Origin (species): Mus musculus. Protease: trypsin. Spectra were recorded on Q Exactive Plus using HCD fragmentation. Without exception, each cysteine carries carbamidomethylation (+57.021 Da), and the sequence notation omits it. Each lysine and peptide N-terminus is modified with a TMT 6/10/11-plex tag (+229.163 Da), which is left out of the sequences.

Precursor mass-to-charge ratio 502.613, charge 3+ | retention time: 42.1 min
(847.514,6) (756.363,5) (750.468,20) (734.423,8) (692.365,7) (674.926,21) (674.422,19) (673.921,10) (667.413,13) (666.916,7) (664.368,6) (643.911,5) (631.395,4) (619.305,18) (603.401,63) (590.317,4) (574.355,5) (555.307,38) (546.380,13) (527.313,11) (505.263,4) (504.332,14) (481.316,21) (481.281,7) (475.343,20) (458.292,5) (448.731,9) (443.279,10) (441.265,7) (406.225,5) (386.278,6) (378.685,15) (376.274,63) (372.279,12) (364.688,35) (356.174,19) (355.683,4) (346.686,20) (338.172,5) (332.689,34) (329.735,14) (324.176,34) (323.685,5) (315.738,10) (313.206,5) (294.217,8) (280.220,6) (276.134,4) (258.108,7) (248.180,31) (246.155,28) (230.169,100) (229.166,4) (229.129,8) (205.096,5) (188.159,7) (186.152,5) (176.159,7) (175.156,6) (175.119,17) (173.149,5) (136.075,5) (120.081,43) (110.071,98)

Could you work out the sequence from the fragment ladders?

Taking the precursor at m/z 502.613 with its charge of 3+, we get a neutral mass of 1504.817 Da.

y series | from C-terminus | start H2O + H+ (19.018):
y1 376.274: +357.256 = K(+229.16)
y2 475.343: +99.069 = V
y3 546.380: +71.037 = A
y4 603.401: +57.021 = G
y5 750.468: +147.067 = F
Last y ion to MH+: 755.36 = an unassigned stretch

b ladder (N-terminus first), start = proton (1.007):
b2 505.263: +504.256 = a mass that would fit M(+15.99) + Q, after taking off the terminal +229.16
b3 619.305: +114.042 = N
b4 756.363: +137.058 = H

Partial sequence: [504.256 Da]NHFGAVK.

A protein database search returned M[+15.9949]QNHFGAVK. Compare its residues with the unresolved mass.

Gap 504.256 -> [+229.1629]-M[+15.9949]Q (504.257)
Whole peptide: calculated 1504.823 Da, measured 1504.817.

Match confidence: very high, 99%
Peak annotations: 110.071: imm. H, 120.081: imm. F, 230.169: tag ion, 276.134: int(FGA), 376.274: y1, 378.685: b4(2+), 441.265: b2-CH4SO, 475.343: y2, 481.281: precursor-CH4SO(3+), 505.263: b2, 546.380: y3, 555.307: b3-CH4SO, 603.401: y4, 619.305: b3, 692.365: b4-CH4SO, 750.468: y5, 756.363: b4